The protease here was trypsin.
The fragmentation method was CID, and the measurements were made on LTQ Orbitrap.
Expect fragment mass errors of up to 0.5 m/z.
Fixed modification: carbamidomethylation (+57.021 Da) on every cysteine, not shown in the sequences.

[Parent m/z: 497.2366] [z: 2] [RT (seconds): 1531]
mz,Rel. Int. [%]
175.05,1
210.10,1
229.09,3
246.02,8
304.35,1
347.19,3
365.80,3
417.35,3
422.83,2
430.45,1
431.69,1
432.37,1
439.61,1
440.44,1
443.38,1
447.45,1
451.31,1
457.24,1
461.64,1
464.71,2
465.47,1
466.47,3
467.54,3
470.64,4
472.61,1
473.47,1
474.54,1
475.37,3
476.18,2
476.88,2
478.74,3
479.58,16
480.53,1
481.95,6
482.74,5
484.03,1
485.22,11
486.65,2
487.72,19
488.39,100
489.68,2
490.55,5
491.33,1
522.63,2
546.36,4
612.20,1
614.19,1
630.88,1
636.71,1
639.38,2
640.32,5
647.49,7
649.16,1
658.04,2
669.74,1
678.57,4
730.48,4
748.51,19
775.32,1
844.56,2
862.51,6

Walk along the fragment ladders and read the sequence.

Converting the precursor at m/z 497.2366 (2+) to neutral mass gives 992.459 Da.

The y series goes from the C-terminus, and its starting value is water plus a proton (19.018):
y? 417.35: +398.33 = a gap, left open
y? 546.36: +129.01 = E
y? 647.49: +101.13 = T
y? 748.51: +101.02 = T
y? 862.51: +114.00 = N
Mass difference, last y ion to MH+: 130.96 = M

With a proton (1.007) as the starting point, the b ladder from the N-terminus reads:
b2 246.02: +245.01 = tentatively M + N, order unknown
b3 347.19: +101.17 = T

These steps get as far as MNTTE<398.33>, leaving the gaps open.

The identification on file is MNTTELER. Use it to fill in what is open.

LER weighs 398.228, for the gap of 398.33.
The whole peptide comes to 992.460 Da, against 992.459 measured.

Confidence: confident, 99%
What each peak is: {"precursor-18^2": 488.39, "y6": 748.51, "b2": 246.02, "y5": 647.49, "y7": 862.51, "y4": 546.36, "y6-18": 730.48, "y3": 417.35, "b3": 347.19, "b2-17": 229.09, "y7-18": 844.56}